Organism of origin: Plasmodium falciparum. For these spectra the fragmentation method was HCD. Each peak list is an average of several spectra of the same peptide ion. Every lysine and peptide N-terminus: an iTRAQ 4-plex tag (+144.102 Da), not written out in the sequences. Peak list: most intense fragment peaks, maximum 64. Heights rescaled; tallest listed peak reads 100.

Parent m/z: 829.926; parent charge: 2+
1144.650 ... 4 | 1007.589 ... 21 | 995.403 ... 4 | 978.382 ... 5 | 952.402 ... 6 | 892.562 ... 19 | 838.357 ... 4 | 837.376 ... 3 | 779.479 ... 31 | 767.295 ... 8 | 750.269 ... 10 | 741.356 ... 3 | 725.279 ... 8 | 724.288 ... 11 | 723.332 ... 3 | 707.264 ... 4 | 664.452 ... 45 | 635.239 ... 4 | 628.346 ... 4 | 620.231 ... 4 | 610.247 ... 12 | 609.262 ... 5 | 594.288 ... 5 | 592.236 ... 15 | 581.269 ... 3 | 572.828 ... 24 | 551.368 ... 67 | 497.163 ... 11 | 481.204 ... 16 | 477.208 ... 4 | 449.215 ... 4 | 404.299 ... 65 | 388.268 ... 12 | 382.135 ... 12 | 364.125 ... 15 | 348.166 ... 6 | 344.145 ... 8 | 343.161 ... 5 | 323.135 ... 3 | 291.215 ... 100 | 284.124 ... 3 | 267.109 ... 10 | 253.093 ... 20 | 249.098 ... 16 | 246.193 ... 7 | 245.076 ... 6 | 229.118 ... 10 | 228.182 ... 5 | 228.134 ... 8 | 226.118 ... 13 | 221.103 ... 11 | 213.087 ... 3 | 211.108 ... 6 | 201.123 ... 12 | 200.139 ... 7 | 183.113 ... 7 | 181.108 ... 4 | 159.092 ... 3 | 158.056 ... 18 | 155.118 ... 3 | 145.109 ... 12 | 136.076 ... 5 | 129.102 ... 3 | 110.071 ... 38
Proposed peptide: S[Phospho]IY[Phospho]VIDLFIK
Certainty: 0.99
Modified residues: phosphorylation on S1 and phosphorylation on Y3 | Formula: C68[13C]6H121N13[15N]2O23P2 | Monoisotopic mass: 1657.8377 Da
Peak assignments:
y1 291.215
y3 551.368
y2 404.299
y4 664.452
y5 779.479
y6 892.562
cleaved tag 145.109
internal ID-CO 201.123
internal ID 229.118
b4 767.295
imm(Y) 136.076
b6 995.403